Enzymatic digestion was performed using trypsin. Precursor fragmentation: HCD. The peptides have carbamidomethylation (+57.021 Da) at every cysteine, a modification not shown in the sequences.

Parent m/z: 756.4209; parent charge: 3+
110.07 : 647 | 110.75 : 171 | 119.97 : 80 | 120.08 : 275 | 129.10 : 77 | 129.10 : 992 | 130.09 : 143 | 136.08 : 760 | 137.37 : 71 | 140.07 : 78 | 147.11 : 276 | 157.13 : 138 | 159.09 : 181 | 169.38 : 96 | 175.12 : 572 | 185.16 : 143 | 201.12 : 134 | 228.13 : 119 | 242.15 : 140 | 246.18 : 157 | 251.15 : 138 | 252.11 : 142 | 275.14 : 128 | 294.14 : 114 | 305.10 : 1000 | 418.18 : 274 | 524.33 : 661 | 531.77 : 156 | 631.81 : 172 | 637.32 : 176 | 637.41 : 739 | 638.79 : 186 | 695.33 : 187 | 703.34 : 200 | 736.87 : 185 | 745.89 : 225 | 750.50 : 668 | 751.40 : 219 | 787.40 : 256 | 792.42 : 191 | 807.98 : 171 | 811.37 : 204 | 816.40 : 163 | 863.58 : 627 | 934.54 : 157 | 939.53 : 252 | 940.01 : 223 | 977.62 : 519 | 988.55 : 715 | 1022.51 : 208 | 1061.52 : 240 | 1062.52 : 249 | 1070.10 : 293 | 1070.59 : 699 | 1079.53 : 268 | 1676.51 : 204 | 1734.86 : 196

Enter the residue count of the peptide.
A total of 18 residues.

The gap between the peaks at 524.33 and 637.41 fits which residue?
The separation is 113.08, consistent with leucine or isoleucine (L/I) at residue mass 113.08.

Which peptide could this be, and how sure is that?
KYVFDRVNMHNLLIHLVR
Confidence: secure, 99%

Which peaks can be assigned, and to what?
[(110.07, "immonium H"), (120.08, "immonium F"), (136.08, "immonium Y"), (175.12, "y1+"), (228.13, "int NL"), (251.15, "int IH"), (252.11, "int HN"), (275.14, "b2-NH3+"), (524.33, "y4+"), (637.32, "b10-NH3++"), (637.41, "y5+"), (750.50, "y6+"), (807.98, "y13++"), (863.58, "y7+"), (977.62, "y8+"), (988.55, "y16++"), (1070.10, "y17++")]

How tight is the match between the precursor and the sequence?
Calculation gives m/z 756.4246, hence an error of -4.9 ppm.

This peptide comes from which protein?
Coiled-coil domain-containing protein 183 (CCDC183, Q5T5S1), residues 98 to 115.